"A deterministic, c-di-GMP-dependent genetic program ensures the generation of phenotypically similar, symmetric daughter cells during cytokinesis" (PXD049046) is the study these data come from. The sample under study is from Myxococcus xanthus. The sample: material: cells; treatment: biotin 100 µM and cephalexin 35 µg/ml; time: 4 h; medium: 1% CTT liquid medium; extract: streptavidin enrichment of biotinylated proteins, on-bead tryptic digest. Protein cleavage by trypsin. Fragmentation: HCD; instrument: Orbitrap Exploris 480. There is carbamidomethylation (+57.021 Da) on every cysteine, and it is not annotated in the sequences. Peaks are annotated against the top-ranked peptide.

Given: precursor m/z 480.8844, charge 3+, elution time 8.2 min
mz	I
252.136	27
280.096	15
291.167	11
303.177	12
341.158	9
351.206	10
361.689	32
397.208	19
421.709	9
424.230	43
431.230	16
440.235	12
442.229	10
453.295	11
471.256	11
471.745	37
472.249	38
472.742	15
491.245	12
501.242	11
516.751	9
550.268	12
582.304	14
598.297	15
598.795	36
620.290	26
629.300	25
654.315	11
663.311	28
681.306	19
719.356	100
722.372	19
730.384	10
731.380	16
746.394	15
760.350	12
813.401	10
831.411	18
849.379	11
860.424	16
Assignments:
- y4, 550.268
- y5, 681.306
- y5++, 341.158
- b4, 501.242
- b6, 629.300
- b7, 760.350
Best match: ERTNAGMMDCKK
Est. probability: 90%
Other possibilities: none
Modified residues: only the fixed ones | Chemical formula: C55H97N19O20S3 | Error: -0.4 ppm | Share of listed intensity explained: 11% | Backbone bonds with an ion: 4 of 11 | Taxon: Myxococcus xanthus